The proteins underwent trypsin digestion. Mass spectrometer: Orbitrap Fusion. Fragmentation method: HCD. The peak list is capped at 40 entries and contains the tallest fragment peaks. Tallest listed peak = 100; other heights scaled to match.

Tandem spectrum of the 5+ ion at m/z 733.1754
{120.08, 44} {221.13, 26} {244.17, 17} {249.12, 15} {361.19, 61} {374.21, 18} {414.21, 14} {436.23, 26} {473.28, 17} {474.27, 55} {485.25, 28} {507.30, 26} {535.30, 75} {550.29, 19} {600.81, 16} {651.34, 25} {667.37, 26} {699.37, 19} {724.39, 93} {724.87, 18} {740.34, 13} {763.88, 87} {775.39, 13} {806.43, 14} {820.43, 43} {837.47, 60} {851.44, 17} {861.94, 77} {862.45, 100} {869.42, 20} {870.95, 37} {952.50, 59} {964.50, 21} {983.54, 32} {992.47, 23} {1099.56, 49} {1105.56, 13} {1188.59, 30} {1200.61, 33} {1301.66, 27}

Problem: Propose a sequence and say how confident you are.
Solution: LGQHVPTLHPTSEELTIAGMTFTTFDLGGHVQAR
Match probability: 0.99
Could also be: none close

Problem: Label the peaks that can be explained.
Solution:
120.08 → Imm-F
221.13 → internal-TF-CO
249.12 → internal-TF
374.21 → y3
436.23 → b4
473.28 → y4
507.30 → a5
535.30 → b5
550.29 → y10++
600.81 → y11++
651.34 → y12++
667.37 → y6
699.37 → b13++
724.39 → y7
724.87 → y13++
763.88 → b14++
775.39 → y14++
820.43 → b15++
837.47 → y8
861.94 → b16-H2O++
862.45 → b16-NH3++
869.42 → y16++
870.95 → b16++
952.50 → y9
983.54 → b9
1099.56 → y10
1188.59 → y22-H2O++
1200.61 → y11
1301.66 → y12

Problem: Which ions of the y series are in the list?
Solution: y3, y4, y6, y7, y8, y9, y10, y11, y12, y13, y14 and y16.